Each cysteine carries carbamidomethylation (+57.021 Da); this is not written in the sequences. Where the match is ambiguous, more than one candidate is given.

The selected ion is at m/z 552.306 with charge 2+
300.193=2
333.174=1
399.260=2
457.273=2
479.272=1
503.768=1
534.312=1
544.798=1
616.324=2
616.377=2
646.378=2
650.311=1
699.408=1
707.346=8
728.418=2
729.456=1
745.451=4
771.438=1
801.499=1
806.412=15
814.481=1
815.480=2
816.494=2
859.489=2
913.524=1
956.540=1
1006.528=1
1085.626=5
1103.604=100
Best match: FPNVVK(+86.04)GEK - 40%
Precursor neutral mass: 1102.597 Da
Peaks accounted for: y3 (333.17), y5 (646.38), y6 (745.45), y7 (859.49), y8 (956.54), b6 (771.44), y6-NH3 (728.42), precursor (1103.60)

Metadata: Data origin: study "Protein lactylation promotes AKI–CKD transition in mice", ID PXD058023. Sample from Mus musculus. The study asks whether protein lactylation drives the transition from acute kidney injury to chronic kidney disease in mice. Severe and moderate ischemic AKI models (35 or 25 min bilateral renal ischemia) were compared, and the lactylome of kidney tissue was profiled over time after injury. Protein digestion was performed with trypsin. The data come from timsTOF Pro. Fragment peaks have been charge-reduced to 1+ wherever their charge could be determined.